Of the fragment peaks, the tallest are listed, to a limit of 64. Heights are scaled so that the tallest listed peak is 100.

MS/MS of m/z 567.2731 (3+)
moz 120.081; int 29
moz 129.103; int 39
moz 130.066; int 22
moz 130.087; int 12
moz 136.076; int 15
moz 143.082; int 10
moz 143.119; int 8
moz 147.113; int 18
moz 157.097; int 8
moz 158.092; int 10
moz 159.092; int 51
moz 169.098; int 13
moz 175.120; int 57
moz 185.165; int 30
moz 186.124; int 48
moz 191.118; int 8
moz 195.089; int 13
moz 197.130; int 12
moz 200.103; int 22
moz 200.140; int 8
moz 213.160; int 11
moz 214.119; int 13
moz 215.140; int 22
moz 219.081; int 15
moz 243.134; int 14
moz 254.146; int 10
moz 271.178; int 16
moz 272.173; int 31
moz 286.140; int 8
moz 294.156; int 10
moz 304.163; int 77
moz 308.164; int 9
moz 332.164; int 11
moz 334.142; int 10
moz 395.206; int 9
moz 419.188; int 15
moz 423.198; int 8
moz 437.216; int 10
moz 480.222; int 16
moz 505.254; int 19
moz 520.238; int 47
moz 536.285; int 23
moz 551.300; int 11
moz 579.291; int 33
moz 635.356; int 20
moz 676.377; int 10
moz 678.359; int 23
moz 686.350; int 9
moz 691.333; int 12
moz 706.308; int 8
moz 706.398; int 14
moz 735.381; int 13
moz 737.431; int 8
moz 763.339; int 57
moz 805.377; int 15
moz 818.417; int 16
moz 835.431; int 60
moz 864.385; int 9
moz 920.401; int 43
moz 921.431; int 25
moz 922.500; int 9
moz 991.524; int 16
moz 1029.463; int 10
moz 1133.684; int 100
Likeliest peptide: N[Deamidated]GIHGVVGTTGWTDER (almost certain, 98%)
Modified residues: deamidation on N1 | Molecular formula: C72H110N22O26 | Calculated mass: 1698.7962 Da | Precursor error: +0.8 ppm | Intensity explained: 34% | Backbone bonds with an ion: 12 of 15 | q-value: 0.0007 | From protein: 4-hydroxy-tetrahydrodipicolinate reductase (dapB, A0ABY3YY15) | Residues: 71-86 | Precursor neutral mass: 1698.797 Da | Order not fixed by the main ion series: N1-I3, G11-W12
Peak labels:
* 175.120 = y1
* 304.163 = y2
* 419.188 = y3
* 520.238 = y4
* 763.339 = y6
* 864.385 = y7
* 286.140 = b3
* 423.198 = b4
* 480.222 = b5
* 579.291 = b6
* 678.359 = b7
* 735.381 = b8
* 158.092 = y1-NH3
* 818.417 = b9-H2O
* 395.206 = a4
* 294.156 = int HGV
* 159.092 = imm(W)

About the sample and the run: The specimen is from Streptomyces rimosus subsp. rimosus. Conditions of this sample: material: cells. Proteins were proteolysed with trypsin. Mass spectrometer used: Q Exactive HF. Note that fragments of known charge are reported as if singly charged.